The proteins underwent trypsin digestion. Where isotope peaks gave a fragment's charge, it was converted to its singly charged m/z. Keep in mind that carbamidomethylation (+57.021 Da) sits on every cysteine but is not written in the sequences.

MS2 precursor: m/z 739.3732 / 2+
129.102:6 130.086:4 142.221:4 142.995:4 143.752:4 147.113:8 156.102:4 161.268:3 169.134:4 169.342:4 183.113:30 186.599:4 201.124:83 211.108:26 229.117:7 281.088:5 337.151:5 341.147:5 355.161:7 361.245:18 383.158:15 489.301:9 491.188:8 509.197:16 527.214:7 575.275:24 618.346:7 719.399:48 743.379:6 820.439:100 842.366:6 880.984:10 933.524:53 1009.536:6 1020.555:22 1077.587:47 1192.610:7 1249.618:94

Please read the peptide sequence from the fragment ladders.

With a charge of 2+, the precursor at m/z 739.3732 amounts to 1476.732 Da as a neutral molecule.

The y series is read from the C-terminus and starts from water plus a proton (19.018):
y1 147.113: +128.095 = K
y3 361.245: +214.132 = a mass that would fit L/I + T
y4 489.301: +128.056 = Q
y5 618.346: +129.045 = E
y6 719.399: +101.053 = T
y7 820.439: +101.040 = T
y8 933.524: +113.085 = L/I
y9 1020.555: +87.031 = S
y10 1077.587: +57.032 = G
y11 1192.610: +115.023 = D
y12 1249.618: +57.008 = G
Final y -> MH+: 228.12 = a mass that would fit D + L/I, or E + V

The steps fix <228.12>GDGSLTTEQ<214.132>K, where a mass stands for residues that they leave open. I and L are not distinguished.

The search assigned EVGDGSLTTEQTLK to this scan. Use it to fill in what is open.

EV accounts for the 228.12 gap (calc. 228.111).
TL accounts for the 214.132 gap (calc. 214.132).
Whole peptide: calculated 1476.731 Da, measured 1476.732.

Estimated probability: 99%
Matched peaks: y7 (820.439), y12 (1249.618), a2 (201.124), y8 (933.524), y6 (719.399), y10 (1077.587), b2-H2O (211.108), y9 (1020.555), y3 (361.245), b4-H2O (383.158), y4 (489.301), y1 (147.113), b2 (229.117), y11 (1192.610), b6-H2O (527.214), y5 (618.346), y1-H2O (129.102), y1-NH3 (130.086)